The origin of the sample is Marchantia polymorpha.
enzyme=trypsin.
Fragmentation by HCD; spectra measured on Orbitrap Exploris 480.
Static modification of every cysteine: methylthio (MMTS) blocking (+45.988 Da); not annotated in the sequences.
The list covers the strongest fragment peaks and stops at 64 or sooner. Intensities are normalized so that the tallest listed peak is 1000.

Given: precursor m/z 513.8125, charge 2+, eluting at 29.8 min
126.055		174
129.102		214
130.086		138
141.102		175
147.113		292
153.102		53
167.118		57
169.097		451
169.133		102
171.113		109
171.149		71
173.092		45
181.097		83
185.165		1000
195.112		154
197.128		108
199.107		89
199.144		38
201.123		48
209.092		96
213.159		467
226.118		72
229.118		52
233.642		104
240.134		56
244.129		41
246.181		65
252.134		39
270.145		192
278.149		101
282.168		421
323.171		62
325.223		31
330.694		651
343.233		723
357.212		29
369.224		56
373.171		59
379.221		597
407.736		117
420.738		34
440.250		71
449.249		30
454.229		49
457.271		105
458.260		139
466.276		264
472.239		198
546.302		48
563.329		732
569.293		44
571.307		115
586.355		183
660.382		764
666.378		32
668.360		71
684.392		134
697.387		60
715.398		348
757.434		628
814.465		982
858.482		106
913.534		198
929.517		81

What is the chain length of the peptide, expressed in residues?
Residue count: 9.

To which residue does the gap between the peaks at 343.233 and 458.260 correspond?
The residue mass of aspartate (D) is 115.027, which matches the gap of 115.027.

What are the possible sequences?
IVVEKDPVK [99%]

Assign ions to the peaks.
129.102: y1-H2O, 130.086: y1-NH3, 147.113: y1, 185.165: a2, 213.159: b2, 246.181: y2, 325.223: y3-H2O, 343.233: y3, 357.212: int(VEK), 373.171: int(EKD), 407.736: y7²⁺, 440.250: y4-H2O, 457.271: y8²⁺, 458.260: y4, 472.239: int(VEKD), 586.355: y5, 666.378: b6-H2O, 684.392: b6, 697.387: y6-H2O, 715.398: y6, 814.465: y7, 913.534: y8

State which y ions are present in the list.
y1, y2, y3, y4, y5, y6, y7 and y8.